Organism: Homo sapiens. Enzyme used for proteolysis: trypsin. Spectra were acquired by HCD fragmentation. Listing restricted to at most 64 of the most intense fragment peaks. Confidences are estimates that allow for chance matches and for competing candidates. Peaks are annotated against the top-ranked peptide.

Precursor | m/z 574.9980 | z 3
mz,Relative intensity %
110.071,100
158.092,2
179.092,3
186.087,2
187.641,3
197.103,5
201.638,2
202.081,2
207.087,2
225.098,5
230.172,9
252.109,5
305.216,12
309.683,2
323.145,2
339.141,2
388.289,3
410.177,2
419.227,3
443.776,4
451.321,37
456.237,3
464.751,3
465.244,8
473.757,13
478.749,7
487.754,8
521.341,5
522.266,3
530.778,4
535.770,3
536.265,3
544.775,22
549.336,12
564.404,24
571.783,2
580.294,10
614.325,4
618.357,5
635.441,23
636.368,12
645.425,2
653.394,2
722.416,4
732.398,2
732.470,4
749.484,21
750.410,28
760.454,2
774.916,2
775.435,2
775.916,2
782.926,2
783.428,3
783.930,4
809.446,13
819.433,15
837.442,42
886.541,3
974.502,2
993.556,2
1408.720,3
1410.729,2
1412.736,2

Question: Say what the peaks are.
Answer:
  451.321 y1 +K[+304.2071]
  564.404 y2 +L
  635.441 y3 +A
  749.484 y4 +N
  886.541 y5 +H
  443.776 y5^2
  549.336 b2 +[+304.2071]-PF
  636.368 b3 +S
  750.410 b4 +N
  837.442 b5 +S
  974.502 b6 +H
  487.754 b6^2
  544.775 b7^2 +N
  580.294 b8^2 +A
  618.357 b3-18
  732.398 b4-18
  819.433 b5-18
  478.749 b6-18^2
  535.770 b7-18^2
  536.265 b7-17^2
  571.783 b8-17^2
  521.341 a2
  722.416 a4
  809.446 a5
  158.092 internal NA-28
  186.087 internal NA
  197.103 internal SH-28
  202.081 internal SN
  207.087 internal SH-18
  225.098 internal SH
  252.109 internal HN
  323.145 internal HNA
  339.141 internal NSH
  410.177 internal SHNA
  110.071 immonium H
  305.216 tag ion

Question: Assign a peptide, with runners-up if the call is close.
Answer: [+304.2071]-PFSNSHNALK[+304.2071], probability 99%